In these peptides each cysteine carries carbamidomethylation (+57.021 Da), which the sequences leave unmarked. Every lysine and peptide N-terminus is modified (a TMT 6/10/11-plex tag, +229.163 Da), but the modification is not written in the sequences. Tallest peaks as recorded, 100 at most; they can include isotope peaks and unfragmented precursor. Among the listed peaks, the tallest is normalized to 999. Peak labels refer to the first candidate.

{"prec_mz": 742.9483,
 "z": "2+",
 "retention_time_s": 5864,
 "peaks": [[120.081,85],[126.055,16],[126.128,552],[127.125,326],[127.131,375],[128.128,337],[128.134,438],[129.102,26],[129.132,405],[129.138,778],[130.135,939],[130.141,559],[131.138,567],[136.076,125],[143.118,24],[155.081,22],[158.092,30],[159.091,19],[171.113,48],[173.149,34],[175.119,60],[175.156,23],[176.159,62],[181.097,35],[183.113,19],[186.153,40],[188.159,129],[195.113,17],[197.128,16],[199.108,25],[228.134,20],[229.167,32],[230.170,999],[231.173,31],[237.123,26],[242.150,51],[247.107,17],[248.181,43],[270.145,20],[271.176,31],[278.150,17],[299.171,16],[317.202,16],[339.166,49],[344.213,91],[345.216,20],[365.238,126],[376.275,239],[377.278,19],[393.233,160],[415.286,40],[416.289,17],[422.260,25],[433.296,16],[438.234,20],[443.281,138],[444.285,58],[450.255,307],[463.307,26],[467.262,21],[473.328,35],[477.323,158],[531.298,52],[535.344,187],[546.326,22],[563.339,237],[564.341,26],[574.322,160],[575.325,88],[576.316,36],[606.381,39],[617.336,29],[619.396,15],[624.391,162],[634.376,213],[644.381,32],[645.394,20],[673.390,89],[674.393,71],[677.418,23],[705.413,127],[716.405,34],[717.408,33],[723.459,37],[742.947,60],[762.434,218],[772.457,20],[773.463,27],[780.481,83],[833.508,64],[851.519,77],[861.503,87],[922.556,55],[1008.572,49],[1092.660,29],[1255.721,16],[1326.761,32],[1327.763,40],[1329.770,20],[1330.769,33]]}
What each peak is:
376.28 y1 +K
477.32 y2 +T
624.39 y3 +F
723.46 y4 +V
780.48 y5 +G
851.52 y6 +A
922.56 y7 +A
1092.66 y9 +GL
393.23 b1 +Y
450.26 b2 +G
563.34 b3 +L
634.38 b4 +A
705.41 b5 +A
762.43 b6 +G
861.50 b7 +V
1008.57 b8 +F
606.38 y3-H2O
833.51 y6-H2O
365.24 a1
422.26 a2
535.34 a3
677.42 a5
742.95 p^2+
143.12 GL-CO internal
171.11 GL internal
228.13 AGV internal
242.15 GLA internal
299.17 AAGV internal
120.08 Imm-F
136.08 Imm-Y
230.17 cleaved tag
126.13 tag reporter
127.13 tag reporter
127.13 tag reporter
128.13 tag reporter
128.13 tag reporter
129.13 tag reporter
129.14 tag reporter
130.14 tag reporter
130.14 tag reporter
131.14 tag reporter
231.17 cleaved tag isotope
377.28 y1 isotope
564.34 b3 isotope
Proposed peptide: YGLAAGVFTK (0.99)
PTMs: only the fixed ones; Molecular formula: C65[13C]8H115N13[15N]2O17; Precursor error: +1.1 ppm; Share of listed intensity explained: 81%; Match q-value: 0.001

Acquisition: The digest was prepared with trypsin. Acquisition details: instrument Q Exactive, fragmentation HCD.